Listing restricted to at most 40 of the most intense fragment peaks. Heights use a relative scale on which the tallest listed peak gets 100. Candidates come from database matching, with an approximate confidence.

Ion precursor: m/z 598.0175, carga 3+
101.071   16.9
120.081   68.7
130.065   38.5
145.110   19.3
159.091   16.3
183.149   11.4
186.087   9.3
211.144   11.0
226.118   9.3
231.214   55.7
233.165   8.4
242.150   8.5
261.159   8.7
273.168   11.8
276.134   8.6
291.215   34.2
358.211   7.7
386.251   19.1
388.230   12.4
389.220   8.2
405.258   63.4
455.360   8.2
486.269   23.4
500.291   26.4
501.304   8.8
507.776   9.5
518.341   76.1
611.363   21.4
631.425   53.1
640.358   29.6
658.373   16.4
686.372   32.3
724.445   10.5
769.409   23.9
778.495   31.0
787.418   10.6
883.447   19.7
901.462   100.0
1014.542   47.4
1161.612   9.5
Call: [iTRAQ4plex]-QLNWTNLFLLNK[iTRAQ4plex]
Assignment confidence: very high
Not ruled out: none close
Modifications: an iTRAQ 4-plex tag on the N-terminus and an iTRAQ 4-plex tag on K12
Theoretical neutral mass: 1791.0287 Da
Error: +1.1 ppm
Explained intensity: 71%
Bonds covered: 11 of 11
Residues the ladder does not order: none
Assigned peaks:
101.071   16.9 Imm-Q
120.081   68.7 Imm-F
130.065   38.5 ?
145.110   19.3 intact tag
159.091   16.3 Imm-W
183.149   11.4 ?
186.087   9.3 ?
211.144   11.0 ?
226.118   9.3 ?
231.214   55.7 ?
233.165   8.4 internal-LF-28
242.150   8.5 ?
261.159   8.7 internal-LF
273.168   11.8 b1
276.134   8.6 ?
291.215   34.2 y1
358.211   7.7 ?
386.251   19.1 b2
388.230   12.4 y2-17
389.220   8.2 ?
405.258   63.4 y2
455.360   8.2 ?
486.269   23.4 ?
500.291   26.4 b3
501.304   8.8 ?
507.776   9.5 ?
518.341   76.1 y3
611.363   21.4 ?
631.425   53.1 y4
640.358   29.6 ?
658.373   16.4 ?
686.372   32.3 b4
724.445   10.5 ?
769.409   23.9 b5-18
778.495   31.0 y5
787.418   10.6 b5
883.447   19.7 b6-18
901.462   100.0 b6
1014.542   47.4 b7
1161.612   9.5 b8

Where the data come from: Organisms in this study: Triticum aestivum and Triticum turgidum subsp. durum. Amylase/trypsin inhibitors (ATIs) were silenced in common wheat (Bobwhite, by RNAi) and durum wheat (Svevo, by CRISPR-Cas9 editing), and controls and silenced lines were compared by several LC-MS/MS quantitation approaches. In this iTRAQ dataset each durum or common wheat repetition combined the control cultivar (two channels) and one silenced line (two channels) in a 4-plex, fractionated into 12 high-pH fractions. Sample details: material: wholemeal flour (grain); extract: total extractable protein (50% 1-propanol, Tris-HCl, DTT), tryptic peptides; itraq mix: control cultivar (114, 116) and ATI-silenced line (115, 117). Digestion: trypsin. Data were collected on Q Exactive HF.